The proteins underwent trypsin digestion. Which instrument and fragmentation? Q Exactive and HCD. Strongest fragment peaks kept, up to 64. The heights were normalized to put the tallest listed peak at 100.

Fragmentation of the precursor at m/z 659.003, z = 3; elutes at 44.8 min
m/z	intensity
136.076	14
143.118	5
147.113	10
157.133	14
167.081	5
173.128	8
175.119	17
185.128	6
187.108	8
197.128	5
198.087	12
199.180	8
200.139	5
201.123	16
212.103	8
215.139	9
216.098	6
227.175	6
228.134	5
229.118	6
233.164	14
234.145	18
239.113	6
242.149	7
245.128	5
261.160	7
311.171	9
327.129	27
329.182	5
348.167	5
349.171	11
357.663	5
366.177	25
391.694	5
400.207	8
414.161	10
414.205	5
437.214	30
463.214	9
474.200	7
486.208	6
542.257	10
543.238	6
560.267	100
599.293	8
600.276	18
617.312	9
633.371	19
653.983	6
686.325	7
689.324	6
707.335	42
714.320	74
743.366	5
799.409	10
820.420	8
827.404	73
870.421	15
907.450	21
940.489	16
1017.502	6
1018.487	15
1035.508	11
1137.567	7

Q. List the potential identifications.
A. DIHAYNIIQSLFPNDSK, probability 99%

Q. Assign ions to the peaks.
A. y5 at 560.267, b6 at 714.320, b7 at 827.404, y6 at 707.335, b4 at 437.214, int(PND) at 327.129, b3 at 366.177, y8 at 907.450, b5 at 600.276, y2 at 234.145, b8 at 940.489, a2 at 201.123, y9-NH3 at 1018.487, imm(Y) at 136.076, int(LF-CO) at 233.164, int(QS-H2O) at 198.087, y3 at 349.171, y9 at 1035.508, y1 at 147.113, a7 at 799.409, int(PNDS) at 414.161, y5-H2O at 542.257, int(IQS-H2O) at 311.171, y4 at 463.214, int(PN) at 212.103, y7 at 820.420, int(II-CO) at 199.180, a6 at 686.325, int(LF) at 261.160, b10-H2O at 1137.567, int(FPND) at 474.200, int(IQ) at 242.149, y5-NH3 at 543.238, b2 at 229.118, int(HAYN) at 486.208, int(II) at 227.175, y9-H2O at 1017.502, int(QS) at 216.098, y6-H2O at 689.324, int(IQS) at 329.182, int(NI-CO) at 200.139, b3-H2O at 348.167, b6++ at 357.663, int(NI) at 228.134, int(FP) at 245.128, b7++ at 414.205

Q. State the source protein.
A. Transcriptional regulator CdaR (Cst_c03590, L7VPA1, Thermoclostridium stercorarium), residues 155 to 171.

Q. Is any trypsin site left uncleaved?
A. Missed sites: 0.

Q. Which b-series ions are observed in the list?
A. b2, b3, b4, b5, b6, b7 and b8.